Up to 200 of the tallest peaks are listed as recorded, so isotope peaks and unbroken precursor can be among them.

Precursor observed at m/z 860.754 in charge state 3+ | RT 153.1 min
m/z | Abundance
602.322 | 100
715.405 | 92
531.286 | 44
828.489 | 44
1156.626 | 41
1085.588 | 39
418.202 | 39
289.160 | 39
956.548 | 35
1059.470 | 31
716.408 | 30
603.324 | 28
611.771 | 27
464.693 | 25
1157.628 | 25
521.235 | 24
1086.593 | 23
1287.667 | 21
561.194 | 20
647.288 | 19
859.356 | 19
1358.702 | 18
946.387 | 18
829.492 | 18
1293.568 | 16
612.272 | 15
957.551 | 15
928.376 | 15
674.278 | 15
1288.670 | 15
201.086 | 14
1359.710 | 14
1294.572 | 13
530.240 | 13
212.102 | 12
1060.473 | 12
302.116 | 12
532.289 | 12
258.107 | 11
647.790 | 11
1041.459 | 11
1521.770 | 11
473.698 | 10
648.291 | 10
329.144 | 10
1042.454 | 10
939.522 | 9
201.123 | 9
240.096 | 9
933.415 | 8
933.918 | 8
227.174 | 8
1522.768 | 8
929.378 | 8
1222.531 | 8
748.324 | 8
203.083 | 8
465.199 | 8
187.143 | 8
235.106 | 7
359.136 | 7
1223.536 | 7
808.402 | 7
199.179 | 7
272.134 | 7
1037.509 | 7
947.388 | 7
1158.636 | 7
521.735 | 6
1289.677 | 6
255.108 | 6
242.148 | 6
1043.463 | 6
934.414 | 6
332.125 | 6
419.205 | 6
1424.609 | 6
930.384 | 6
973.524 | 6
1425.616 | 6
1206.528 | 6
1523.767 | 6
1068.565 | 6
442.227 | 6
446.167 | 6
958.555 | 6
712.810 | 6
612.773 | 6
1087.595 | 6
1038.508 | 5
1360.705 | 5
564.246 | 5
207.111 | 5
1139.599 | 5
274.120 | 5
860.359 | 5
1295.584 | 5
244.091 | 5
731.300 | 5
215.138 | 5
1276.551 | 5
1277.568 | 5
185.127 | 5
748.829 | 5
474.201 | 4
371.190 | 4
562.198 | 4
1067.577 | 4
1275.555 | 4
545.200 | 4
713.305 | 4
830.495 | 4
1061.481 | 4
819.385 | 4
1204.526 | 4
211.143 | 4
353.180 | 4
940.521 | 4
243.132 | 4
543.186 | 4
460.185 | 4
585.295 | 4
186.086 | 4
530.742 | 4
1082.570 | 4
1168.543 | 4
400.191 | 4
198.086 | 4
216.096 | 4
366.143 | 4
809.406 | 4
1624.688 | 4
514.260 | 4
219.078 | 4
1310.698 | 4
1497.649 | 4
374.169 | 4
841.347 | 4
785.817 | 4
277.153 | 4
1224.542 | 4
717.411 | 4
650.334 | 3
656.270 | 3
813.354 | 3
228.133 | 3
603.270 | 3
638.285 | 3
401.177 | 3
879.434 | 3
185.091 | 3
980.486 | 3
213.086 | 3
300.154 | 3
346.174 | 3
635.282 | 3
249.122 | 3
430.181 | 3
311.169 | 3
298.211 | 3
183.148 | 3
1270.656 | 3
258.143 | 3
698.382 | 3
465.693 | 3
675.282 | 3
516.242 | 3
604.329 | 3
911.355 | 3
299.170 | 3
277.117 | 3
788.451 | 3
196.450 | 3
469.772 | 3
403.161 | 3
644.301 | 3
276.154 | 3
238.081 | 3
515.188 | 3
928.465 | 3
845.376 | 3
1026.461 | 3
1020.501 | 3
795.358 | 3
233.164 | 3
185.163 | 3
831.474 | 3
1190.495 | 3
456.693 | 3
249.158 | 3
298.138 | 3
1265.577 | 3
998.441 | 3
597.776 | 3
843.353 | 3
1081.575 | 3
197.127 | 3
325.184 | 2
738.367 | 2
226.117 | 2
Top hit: PNM[+15.9949]SDLGQSLYAMAEQLIALENR, probability 90%
Modified residues: oxidation on M3
Share of listed intensity explained: 72%
Neutral mass: 2579.240 Da
Ion assignments: 602.322 -> y5, 715.405 -> y6, 531.286 -> y4, 828.489 -> y7, 1156.626 -> y10, 1085.588 -> y9, 418.202 -> y3, 289.160 -> y2, 956.548 -> y8, 1059.470 -> b10, 716.408 -> y6 M+1, 603.324 -> y5 M+1, 1157.628 -> y10 M+1, 1086.593 -> y9 M+1, 1287.667 -> y11, 561.194 -> b5, 1358.702 -> y12, 946.387 -> b9, 829.492 -> y7 M+1, 1293.568 -> b12, 957.551 -> y8 M+1, 928.376 -> b9-H2O, 674.278 -> b6, 1288.670 -> y11 M+1, 201.086 -> AE internal, 1359.710 -> y12 M+1, 1294.572 -> b12 M+1, 212.102 -> b2, 1060.473 -> b10 M+1, 532.289 -> y4 M+1, 258.107 -> EQ internal, 1041.459 -> b10-H2O, 1521.770 -> y13, 329.144 -> AEQ internal, 1042.454 -> b10-H2O M+1, 939.522 -> y8-NH3, 201.123 -> SL internal, 240.096 -> EQ-H2O internal, 227.174 -> LI internal, 1522.768 -> y13 M+1, 929.378 -> b9-H2O M+1, 1222.531 -> b11, 203.083 -> AM internal, 235.106 -> YA internal, 359.136 -> b3, 1223.536 -> b11 M+1, 199.179 -> LI-CO internal, 272.134 -> y2-NH3, 947.388 -> b9 M+1, 1158.636 -> y10 M+2, 1289.677 -> y11 M+2, 242.148 -> QL internal, 1043.463 -> b10-H2O M+2, 332.125 -> MAE internal, 419.205 -> y3 M+1, 1424.609 -> b13, 930.384 -> b9-H2O M+2, 1425.616 -> b13 M+1, 1523.767 -> y13 M+2, 1068.565 -> y9-NH3, 442.227 -> AEQL internal, 446.167 -> b4, 958.555 -> y8 M+2, 1087.595 -> y9 M+2, 1360.705 -> y12 M+2, 207.111 -> YA-CO internal, 1139.599 -> y10-NH3, 274.120 -> AMA internal, 1295.584 -> b12 M+2, 244.091 -> EN internal, 731.300 -> b7, 215.138 -> LE-CO internal, 1276.551 -> b12-NH3, 185.127 -> IA internal, 371.190 -> EQL internal, 562.198 -> b5 M+1, 1067.577 -> y9-H2O, 1275.555 -> b12-H2O, 830.495 -> y7 M+2, 1061.481 -> b10 M+2, 1204.526 -> b11-H2O, 353.180 -> EQL-H2O internal, 940.521 -> y8-NH3 M+1, 243.132 -> LE internal, 543.186 -> b5-H2O, 460.185 -> MAEQ internal, 585.295 -> y5-NH3, 186.086 -> GQ internal, 400.191 -> y3-H2O, 198.086 -> QS-H2O internal, 216.096 -> QS internal, 366.143 -> YAM internal, 1624.688 -> b15, 514.260 -> y4-NH3, 841.347 -> b8-H2O, 277.153 -> LY internal, 1224.542 -> b11 M+2, 717.411 -> y6 M+2, 656.270 -> b6-H2O, 401.177 -> y3-NH3, 298.211 -> LIA internal, 698.382 -> y6-NH3, 675.282 -> b6 M+1, 604.329 -> y5 M+2, 299.170 -> LGQ internal, 469.772 -> y8-H2O^2+, 403.161 -> AMAE internal, 795.358 -> b8-CH4SO, 249.158 -> LY-CO internal, 1265.577 -> a12

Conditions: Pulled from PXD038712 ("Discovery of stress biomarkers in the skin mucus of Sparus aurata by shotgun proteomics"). The sample was taken from Sparus aurata. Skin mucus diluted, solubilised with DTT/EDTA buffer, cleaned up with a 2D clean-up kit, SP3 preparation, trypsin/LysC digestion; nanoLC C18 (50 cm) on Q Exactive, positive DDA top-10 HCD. Enzymatic digestion was performed using trypsin. Spectra from Q Exactive.